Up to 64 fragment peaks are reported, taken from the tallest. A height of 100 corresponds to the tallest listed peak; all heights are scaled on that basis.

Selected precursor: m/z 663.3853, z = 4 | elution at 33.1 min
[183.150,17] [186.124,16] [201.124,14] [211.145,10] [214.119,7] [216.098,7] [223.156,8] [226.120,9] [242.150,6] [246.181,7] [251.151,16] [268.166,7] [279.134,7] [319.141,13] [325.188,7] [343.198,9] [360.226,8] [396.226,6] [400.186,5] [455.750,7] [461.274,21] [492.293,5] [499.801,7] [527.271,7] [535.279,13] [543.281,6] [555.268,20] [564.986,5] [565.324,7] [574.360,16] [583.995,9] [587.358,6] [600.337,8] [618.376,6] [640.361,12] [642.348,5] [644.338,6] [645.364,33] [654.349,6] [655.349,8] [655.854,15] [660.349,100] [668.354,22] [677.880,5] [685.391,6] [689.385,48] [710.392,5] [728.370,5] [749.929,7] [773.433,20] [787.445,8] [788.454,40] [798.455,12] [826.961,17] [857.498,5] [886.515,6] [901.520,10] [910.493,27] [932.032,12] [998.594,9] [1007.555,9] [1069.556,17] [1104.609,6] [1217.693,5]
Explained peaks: 246.181 is y_2 +VK; 360.226 is y_3 +N; 461.274 is y_4 +T; 574.360 is y_5 +I; 689.385 is y_6 +D; 788.454 is y_7 +V; 998.594 is y_9 +PI; 499.801 is y_9(2+); 268.166 is b_3 +GPL; 396.226 is b_4 +Q; 826.961 is b_15(2+); 583.995 is b_16(3+) +P; 932.032 is b_17(2+) +I; 343.198 is y_3-NH3; 492.293 is int(LQLH); 654.349 is int(PLKEDA)
Candidate sequences:
#1 GPLQLHPQKPLKEDAPIVDITNVK - 90%
Modified residues: none | Backbone bonds with an ion: 10 of 23 | Neutral mass: 2649.512 Da

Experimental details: Digestion was done with trypsin. Instrument: Q Exactive HF.